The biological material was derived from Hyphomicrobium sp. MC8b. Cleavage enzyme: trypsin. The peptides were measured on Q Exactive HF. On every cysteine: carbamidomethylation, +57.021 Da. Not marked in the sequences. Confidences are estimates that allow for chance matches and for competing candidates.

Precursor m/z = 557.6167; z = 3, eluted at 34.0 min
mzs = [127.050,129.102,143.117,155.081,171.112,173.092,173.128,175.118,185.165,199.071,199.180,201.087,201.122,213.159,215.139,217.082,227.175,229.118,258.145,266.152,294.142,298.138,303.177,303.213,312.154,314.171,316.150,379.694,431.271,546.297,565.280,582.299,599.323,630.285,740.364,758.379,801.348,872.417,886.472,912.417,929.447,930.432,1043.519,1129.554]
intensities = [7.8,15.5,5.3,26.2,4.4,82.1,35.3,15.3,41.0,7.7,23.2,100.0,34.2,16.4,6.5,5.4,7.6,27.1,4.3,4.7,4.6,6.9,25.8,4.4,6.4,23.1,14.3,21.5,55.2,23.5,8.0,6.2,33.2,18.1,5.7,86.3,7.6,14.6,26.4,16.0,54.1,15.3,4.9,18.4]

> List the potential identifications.
AEIVESLGNPDDQRK (prob. 99%)

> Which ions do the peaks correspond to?
129.102 → y1-H2O
143.117 → internal-LG-CO
171.112 → internal-LG
173.092 → a2
173.128 → internal-SL-CO
185.165 → internal-IV-CO
199.071 → internal-ES-H2O
201.087 → b2
201.122 → internal-SL
213.159 → internal-IV
217.082 → internal-ES
229.118 → internal-VE
258.145 → internal-SLG
298.138 → internal-VES-H2O
303.213 → y2
314.171 → b3
316.150 → internal-VES
379.694 → y6^2
431.271 → y3
546.297 → y4
565.280 → y10^2
740.364 → y6-H2O
758.379 → y6
872.417 → y7
912.417 → y8-NH3
929.447 → y8
1129.554 → y10